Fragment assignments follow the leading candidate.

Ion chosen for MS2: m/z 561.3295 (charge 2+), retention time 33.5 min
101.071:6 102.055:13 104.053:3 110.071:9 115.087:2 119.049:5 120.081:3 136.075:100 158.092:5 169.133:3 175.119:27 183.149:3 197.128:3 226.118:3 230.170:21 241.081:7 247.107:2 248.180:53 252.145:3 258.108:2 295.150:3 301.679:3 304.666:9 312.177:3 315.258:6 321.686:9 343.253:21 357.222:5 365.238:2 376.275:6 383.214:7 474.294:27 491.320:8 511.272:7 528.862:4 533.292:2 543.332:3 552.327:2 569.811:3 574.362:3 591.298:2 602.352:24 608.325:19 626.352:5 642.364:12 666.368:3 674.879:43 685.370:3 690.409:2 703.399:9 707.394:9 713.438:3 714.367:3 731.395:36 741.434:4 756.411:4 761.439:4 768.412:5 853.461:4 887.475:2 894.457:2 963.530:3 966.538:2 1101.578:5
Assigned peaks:
102.06 imm E
120.08 imm F
158.09 y(1)-NH3
175.12 y(1)
230.17 whole tag
543.33 b(3)
552.33 p-H2O 2+
690.41 b(4)
761.44 b(5)
Candidate: [+229.1629]-EALFAVSR (prob. 90%)
Chemical formula: C48[13C]4H85N12[15N]O14; Error: +0.1 ppm; Intensity explained: 13%; Cleavages seen: 4 of 7; Protein: Bacterial Pleckstrin homology domain-containing protein (DQK91_21245, A0A6P1Z9W7); Position in protein: 140-147; Species: Oceanidesulfovibrio marinus; Observed mass: 1120.644 Da; Residues the ladder does not order: E1-L3, V6-S7

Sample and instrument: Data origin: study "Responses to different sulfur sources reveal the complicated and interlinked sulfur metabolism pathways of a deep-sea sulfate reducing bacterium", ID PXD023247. Species sampled: Oceanidesulfovibrio marinus. Conditions of this sample: run type: fraction series; strain: CS1; material: cells. Digestion was done with trypsin. How were the spectra acquired? On Q Exactive Plus, using HCD.